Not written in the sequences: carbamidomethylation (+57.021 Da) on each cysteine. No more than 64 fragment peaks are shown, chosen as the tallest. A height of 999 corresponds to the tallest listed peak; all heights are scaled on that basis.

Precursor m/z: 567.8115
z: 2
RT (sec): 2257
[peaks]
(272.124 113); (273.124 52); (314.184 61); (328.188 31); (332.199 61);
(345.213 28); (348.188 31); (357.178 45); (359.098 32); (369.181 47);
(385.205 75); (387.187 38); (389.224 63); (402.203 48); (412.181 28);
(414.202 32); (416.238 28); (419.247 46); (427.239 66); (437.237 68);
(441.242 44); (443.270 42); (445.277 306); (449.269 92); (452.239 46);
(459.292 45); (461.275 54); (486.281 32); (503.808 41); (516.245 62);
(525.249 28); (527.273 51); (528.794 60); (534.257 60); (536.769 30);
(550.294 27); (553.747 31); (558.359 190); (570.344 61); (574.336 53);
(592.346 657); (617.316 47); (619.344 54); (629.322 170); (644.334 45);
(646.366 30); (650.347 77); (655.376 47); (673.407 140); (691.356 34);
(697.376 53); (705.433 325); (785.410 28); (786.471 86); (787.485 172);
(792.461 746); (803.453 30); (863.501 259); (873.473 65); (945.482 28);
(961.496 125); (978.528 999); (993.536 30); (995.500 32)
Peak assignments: 445.277 = y4; 592.346 = y5 +F; 705.433 = y6 +I; 792.461 = y7 +S; 863.501 = y8 +A; 978.528 = y9 +D; 272.124 = b3 +GVD; 314.184 = y3-H2O; 961.496 = y9-NH3; 412.181 = b5-H2O; 785.410 = b8-H2O; 387.187 = int DASI; 461.275 = int SIFL
Peptide: GVDASIFLQGK
Estimated probability: 0.99
Theoretical neutral mass: 1133.6081 Da
Error: +0.3 ppm
Explained intensity: 56%
Bonds covered: 6 of 10
Source protein: DUF6249 domain-containing protein (SAMN05444388_101807, A0A1M5HCP2)

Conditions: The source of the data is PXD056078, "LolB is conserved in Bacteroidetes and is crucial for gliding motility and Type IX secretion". The sample material stems from Flavobacterium johnsoniae. Protease for the digest: trypsin. Instrument of acquisition: timsTOF Pro.